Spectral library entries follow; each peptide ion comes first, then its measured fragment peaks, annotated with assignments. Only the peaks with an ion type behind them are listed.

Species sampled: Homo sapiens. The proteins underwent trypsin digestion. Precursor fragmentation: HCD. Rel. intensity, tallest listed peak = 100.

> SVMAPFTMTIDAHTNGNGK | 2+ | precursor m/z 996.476
104.053 33 Imm-M
120.081 8 Imm-F
159.113 37 a2
175.090 7 internal MA-CO
187.108 75 b2
203.085 12 internal MA
217.134 20 internal PF-CO
245.129 17 internal PF
300.138 7 b3-H2O
318.148 100 b3
328.166 13 internal PFT-H2O
346.177 25 internal PFT
361.190 8 a4
375.199 9 y4
389.186 26 b4
489.242 11 y5
590.290 19 y6
680.321 14 y13²⁺
727.349 23 y7
793.376 23 y15-H2O²⁺
798.386 32 y8
802.381 75 y15²⁺
829.391 7 y16-NH3²⁺
913.414 35 y9
1026.498 20 y10
1110.521 7 y11-NH3
1127.545 39 y11
1258.587 28 y12
1359.634 30 y13
1506.703 11 y14
1585.747 12 y15-H2O
1586.738 19 y15-NH3
1603.755 89 y15
Estimated probability: 0.99